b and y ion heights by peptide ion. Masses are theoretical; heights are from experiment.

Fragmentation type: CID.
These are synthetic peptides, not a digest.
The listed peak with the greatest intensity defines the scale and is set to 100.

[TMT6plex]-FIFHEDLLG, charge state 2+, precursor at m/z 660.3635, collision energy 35
  productMz:387.73 I:3 label:b4^2
  productMz:452.25 I:6 label:b5^2
  productMz:490.32 I:2 label:b2
  productMz:509.76 I:76 label:b6^2
  productMz:566.31 I:100 label:b7^2
  productMz:622.85 I:55 label:b8^2
  productMz:637.39 I:5 label:b3
  productMz:774.45 I:5 label:b4
  productMz:830.40 I:1 label:y7
  productMz:903.49 I:2 label:b5
  productMz:1018.52 I:1 label:b6

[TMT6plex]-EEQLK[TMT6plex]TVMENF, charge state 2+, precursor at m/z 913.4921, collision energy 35
  productMz:359.21 I:3 label:b1
  productMz:488.26 I:7 label:b2
  productMz:543.83 I:11 label:b5^2
  productMz:594.36 I:18 label:b6^2
  productMz:616.31 I:8 label:b3
  productMz:643.89 I:38 label:b7^2
  productMz:709.41 I:29 label:b8^2
  productMz:729.40 I:6 label:b4
  productMz:773.93 I:58 label:b9^2
  productMz:830.95 I:100 label:b10^2
  productMz:1086.66 I:7 label:b5
  productMz:1097.59 I:7 label:y7
  productMz:1187.70 I:3 label:b6
  productMz:1210.67 I:4 label:y8
  productMz:1286.77 I:5 label:b7
  productMz:1338.73 I:4 label:y9
  productMz:1417.81 I:2 label:b8
  productMz:1467.77 I:4 label:y10
  productMz:1546.86 I:1 label:b9

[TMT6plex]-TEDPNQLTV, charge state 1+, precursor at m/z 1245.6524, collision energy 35
  productMz:460.28 I:9 label:y4
  productMz:574.32 I:3 label:y5
  productMz:575.29 I:100 label:b3
  productMz:671.37 I:7 label:y6
  productMz:672.34 I:1 label:b4
  productMz:786.38 I:8 label:b5
  productMz:914.44 I:31 label:b6
  productMz:915.44 I:2 label:y8
  productMz:1027.53 I:48 label:b7
  productMz:1128.57 I:25 label:b8

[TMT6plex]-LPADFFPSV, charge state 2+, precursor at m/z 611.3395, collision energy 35
  productMz:205.12 I:2 label:y2
  productMz:302.17 I:55 label:y3
  productMz:343.25 I:4 label:b1
  productMz:449.24 I:6 label:y4
  productMz:511.34 I:1 label:b3
  productMz:596.31 I:2 label:y5
  productMz:626.37 I:2 label:b4
  productMz:773.44 I:9 label:b5
  productMz:879.42 I:2 label:y8
  productMz:920.51 I:100 label:b6

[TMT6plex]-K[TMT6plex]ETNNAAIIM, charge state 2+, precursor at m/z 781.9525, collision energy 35
  productMz:523.31 I:4 label:b5^2
  productMz:558.82 I:13 label:b6^2
  productMz:594.34 I:42 label:b7^2
  productMz:650.88 I:100 label:b8^2
  productMz:707.43 I:34 label:b9^2
  productMz:716.47 I:3 label:b2
  productMz:1116.64 I:1 label:b6
  productMz:1187.68 I:2 label:b7
  productMz:1300.76 I:2 label:b8

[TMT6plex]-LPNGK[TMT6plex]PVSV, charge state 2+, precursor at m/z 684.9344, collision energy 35
  productMz:343.25 I:46 label:b1
  productMz:401.24 I:3 label:y4
  productMz:484.82 I:29 label:b5^2
  productMz:513.81 I:20 label:y8^2
  productMz:533.34 I:2 label:b6^2
  productMz:554.35 I:3 label:b3
  productMz:582.88 I:35 label:b7^2
  productMz:611.37 I:3 label:b4
  productMz:626.39 I:39 label:b8^2
  productMz:758.50 I:2 label:y5
  productMz:815.52 I:11 label:y6
  productMz:929.56 I:3 label:y7
  productMz:968.63 I:6 label:b5
  productMz:1026.61 I:100 label:y8

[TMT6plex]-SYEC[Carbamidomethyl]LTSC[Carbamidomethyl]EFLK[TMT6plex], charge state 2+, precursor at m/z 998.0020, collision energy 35
  productMz:317.20 I:27 label:b1
  productMz:376.28 I:88 label:y1
  productMz:480.27 I:24 label:b2
  productMz:489.36 I:39 label:y2
  productMz:609.31 I:64 label:b3
  productMz:613.84 I:3 label:y8^2
  productMz:636.43 I:85 label:y3
  productMz:758.37 I:85 label:y10^2
  productMz:765.47 I:24 label:y4
  productMz:769.34 I:91 label:b4
  productMz:882.42 I:88 label:b5
  productMz:925.50 I:64 label:y5
  productMz:983.47 I:52 label:b6
  productMz:1012.53 I:91 label:y6
  productMz:1070.50 I:27 label:b7
  productMz:1113.58 I:100 label:y7
  productMz:1226.67 I:42 label:y8
  productMz:1230.53 I:24 label:b8
  productMz:1359.58 I:73 label:b9
  productMz:1386.70 I:79 label:y9
  productMz:1506.64 I:48 label:b10
  productMz:1515.74 I:24 label:y10
  productMz:1619.73 I:52 label:b11
  productMz:1678.80 I:36 label:y11

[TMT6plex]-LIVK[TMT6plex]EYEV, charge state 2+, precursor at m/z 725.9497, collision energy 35
  productMz:343.25 I:17 label:b1
  productMz:456.34 I:23 label:b2
  productMz:456.84 I:8 label:b4^2
  productMz:521.36 I:29 label:b5^2
  productMz:555.41 I:9 label:b3
  productMz:602.89 I:37 label:b6^2
  productMz:667.41 I:100 label:b7^2
  productMz:896.49 I:13 label:y5
  productMz:912.66 I:1 label:b4
  productMz:995.56 I:19 label:y6
  productMz:1041.71 I:1 label:b5
  productMz:1108.65 I:19 label:y7

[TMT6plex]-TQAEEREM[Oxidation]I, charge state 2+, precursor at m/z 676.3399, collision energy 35
  productMz:279.14 I:1 label:y2
  productMz:331.22 I:11 label:b1
  productMz:459.28 I:14 label:b2
  productMz:472.75 I:23 label:b6^2
  productMz:530.31 I:15 label:b3
  productMz:537.27 I:34 label:b7^2
  productMz:564.28 I:22 label:y4
  productMz:610.79 I:50 label:b8^2
  productMz:659.36 I:100 label:b4
  productMz:693.32 I:50 label:y5
  productMz:788.40 I:37 label:b5
  productMz:822.37 I:6 label:y6
  productMz:893.40 I:9 label:y7
  productMz:944.50 I:3 label:b6
  productMz:1021.46 I:9 label:y8
  productMz:1073.54 I:2 label:b7

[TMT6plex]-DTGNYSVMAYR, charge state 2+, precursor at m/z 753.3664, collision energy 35
  productMz:320.17 I:1 label:y5^2
  productMz:338.18 I:8 label:y2
  productMz:345.20 I:54 label:b1
  productMz:363.68 I:4 label:y6^2
  productMz:409.22 I:10 label:y3
  productMz:445.22 I:2 label:y7^2
  productMz:446.24 I:14 label:b2
  productMz:502.24 I:3 label:y8^2
  productMz:503.27 I:11 label:b3
  productMz:540.26 I:21 label:y4
  productMz:617.31 I:50 label:b4
  productMz:639.33 I:12 label:y5
  productMz:726.36 I:36 label:y6
  productMz:780.37 I:28 label:b5
  productMz:867.40 I:41 label:b6
  productMz:889.42 I:24 label:y7
  productMz:966.47 I:74 label:b7
  productMz:1003.47 I:17 label:y8
  productMz:1060.49 I:44 label:y9
  productMz:1097.51 I:53 label:b8
  productMz:1161.54 I:100 label:y10
  productMz:1168.55 I:71 label:b9
  productMz:1331.61 I:29 label:b10

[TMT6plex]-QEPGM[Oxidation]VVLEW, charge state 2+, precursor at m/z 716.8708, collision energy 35
  productMz:205.10 I:3 label:y1
  productMz:334.14 I:18 label:y2
  productMz:358.23 I:8 label:b1
  productMz:447.22 I:28 label:y3
  productMz:487.27 I:51 label:b2
  productMz:546.29 I:18 label:y4
  productMz:584.32 I:8 label:b3
  productMz:645.36 I:18 label:y5
  productMz:788.38 I:18 label:b5
  productMz:887.45 I:59 label:b6
  productMz:946.47 I:33 label:y8
  productMz:986.52 I:100 label:b7
  productMz:1075.51 I:5 label:y9
  productMz:1099.60 I:69 label:b8
  productMz:1228.64 I:28 label:b9

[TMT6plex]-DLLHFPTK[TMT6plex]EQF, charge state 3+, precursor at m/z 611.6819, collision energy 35
  productMz:294.14 I:2 label:y2
  productMz:345.20 I:7 label:b1
  productMz:354.72 I:100 label:b4^2
  productMz:423.19 I:1 label:y3
  productMz:428.25 I:25 label:b5^2
  productMz:441.25 I:2 label:y5^2
  productMz:458.28 I:12 label:b2
  productMz:476.78 I:3 label:b6^2
  productMz:489.78 I:53 label:y6^2
  productMz:527.30 I:2 label:b7^2
  productMz:563.31 I:43 label:y7^2
  productMz:571.37 I:81 label:b3
  productMz:631.84 I:4 label:y8^2
  productMz:705.93 I:8 label:b8^2
  productMz:708.42 I:65 label:b4
  productMz:744.92 I:3 label:y10^2
  productMz:770.45 I:12 label:b9^2
  productMz:780.45 I:7 label:y4
  productMz:834.48 I:2 label:b10^2
  productMz:855.49 I:35 label:b5
  productMz:881.49 I:8 label:y5
  productMz:978.55 I:87 label:y6
  productMz:1125.61 I:7 label:y7

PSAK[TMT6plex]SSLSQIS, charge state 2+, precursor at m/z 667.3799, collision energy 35
  productMz:347.19 I:1 label:y3
  productMz:350.71 I:2 label:b5^2
  productMz:434.22 I:2 label:y4
  productMz:450.77 I:5 label:b7^2
  productMz:494.29 I:4 label:b8^2
  productMz:547.31 I:1 label:y5
  productMz:558.32 I:37 label:b9^2
  productMz:613.39 I:18 label:b4
  productMz:614.86 I:100 label:b10^2
  productMz:618.85 I:2 label:y10^2
  productMz:634.34 I:8 label:y6
  productMz:700.42 I:7 label:b5
  productMz:721.37 I:1 label:y7
  productMz:787.45 I:4 label:b6
  productMz:900.54 I:17 label:b7
  productMz:987.57 I:7 label:b8
  productMz:1115.63 I:2 label:b9